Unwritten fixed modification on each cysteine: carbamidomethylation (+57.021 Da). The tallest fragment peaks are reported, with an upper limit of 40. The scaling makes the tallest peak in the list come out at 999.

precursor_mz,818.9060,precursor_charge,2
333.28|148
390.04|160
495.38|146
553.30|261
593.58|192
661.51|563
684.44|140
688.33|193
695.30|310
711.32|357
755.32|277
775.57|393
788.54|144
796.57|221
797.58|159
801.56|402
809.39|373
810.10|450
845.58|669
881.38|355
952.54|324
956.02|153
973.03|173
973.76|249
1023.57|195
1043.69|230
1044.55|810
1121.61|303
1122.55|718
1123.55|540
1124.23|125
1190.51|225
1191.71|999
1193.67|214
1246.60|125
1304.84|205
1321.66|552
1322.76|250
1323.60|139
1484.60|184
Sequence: FNALFAQGNYSEAAK[+6.0201]
ID confidence: almost certain, 99%
Could also be: nothing close
Modified residues: a heavy SILAC label on K15
Molecular formula: C68[13C]6H107N19O23
Theoretical neutral mass: 1635.7988 Da
Matched intensity: 34%
Fragment matches: 1191.71 (y11); 1044.55 (y10); 845.58 (y8); 810.10 (precursor-H2O++); 775.57 (b7-NH3); 973.76 (y9); 1304.84 (y12); 593.58 (b5); 333.28 (b3); 788.54 (y7)

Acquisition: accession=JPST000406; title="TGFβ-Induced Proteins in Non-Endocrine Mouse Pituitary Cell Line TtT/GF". The sample material stems from Mus musculus. The sample: strain: TtT/GF; material: cultured cells; silac mix: vehicle (light) and SB431542 TGFβ receptor I inhibitor (heavy); fraction: fraction 9. The protease used was trypsin. Instrument = LTQ Orbitrap. Expect fragment mass errors of up to 0.5 m/z.